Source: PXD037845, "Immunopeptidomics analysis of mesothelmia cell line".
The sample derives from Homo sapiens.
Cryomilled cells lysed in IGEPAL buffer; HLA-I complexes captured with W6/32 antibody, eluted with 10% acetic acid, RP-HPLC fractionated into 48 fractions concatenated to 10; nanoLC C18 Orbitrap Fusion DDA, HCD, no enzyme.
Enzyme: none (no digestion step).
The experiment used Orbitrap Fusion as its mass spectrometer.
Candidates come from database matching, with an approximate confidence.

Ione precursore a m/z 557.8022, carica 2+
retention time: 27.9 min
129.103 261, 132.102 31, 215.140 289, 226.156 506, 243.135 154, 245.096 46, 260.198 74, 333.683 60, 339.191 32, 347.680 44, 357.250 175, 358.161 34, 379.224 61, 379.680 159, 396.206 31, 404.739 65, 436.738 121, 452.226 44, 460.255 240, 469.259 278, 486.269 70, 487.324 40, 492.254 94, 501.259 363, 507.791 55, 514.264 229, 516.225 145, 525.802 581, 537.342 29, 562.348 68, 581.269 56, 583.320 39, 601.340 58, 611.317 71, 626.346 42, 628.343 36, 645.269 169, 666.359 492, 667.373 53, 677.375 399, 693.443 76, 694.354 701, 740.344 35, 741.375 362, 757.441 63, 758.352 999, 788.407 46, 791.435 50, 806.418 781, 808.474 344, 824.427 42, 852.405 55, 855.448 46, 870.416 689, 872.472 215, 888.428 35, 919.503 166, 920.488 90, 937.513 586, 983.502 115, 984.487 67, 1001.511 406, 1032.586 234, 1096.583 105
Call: IEDRPM[Oxidation]PKL (99%)
Modifications: oxidation on M6 | Elemental formula: C48H83N13O15S | Mass error: +4.1 ppm | Share of listed intensity explained: 57% | Bonds covered: 8 of 8 | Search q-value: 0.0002 | Protein: Mitotic checkpoint serine/threonine-protein kinase BUB1 beta (BUB1B, O60566) | Protein's organism: Homo sapiens | Measured neutral mass: 1113.590 Da
Assignments: y1 132.102, a2 215.140, b2 243.135, y2 260.198, y3 357.250, b3 358.161, y6 2+ 379.224, b6 2+ 379.680, y7-CH4SO 2+ 404.739, y7 2+ 436.738, y8-CH4SO 2+ 469.259, a4 486.269, b8 2+ 492.254, y8 2+ 501.259, b4 514.264, int(DRPM[Oxidation]) 516.225, p-CH4SO 2+ 525.802, y5-CH4SO 537.342, a5 583.320, y5 601.340, b5 611.317, y6-CH4SO 693.443, b6-CH4SO 694.354, b6-H2O 740.344, y6 757.441, b6 758.352, y7-CH4SO 808.474, y7-NH3 855.448, y7 872.472, b8-CH4SO 919.503, y8-CH4SO 937.513, b8 983.502, y8-NH3 984.487, y8 1001.511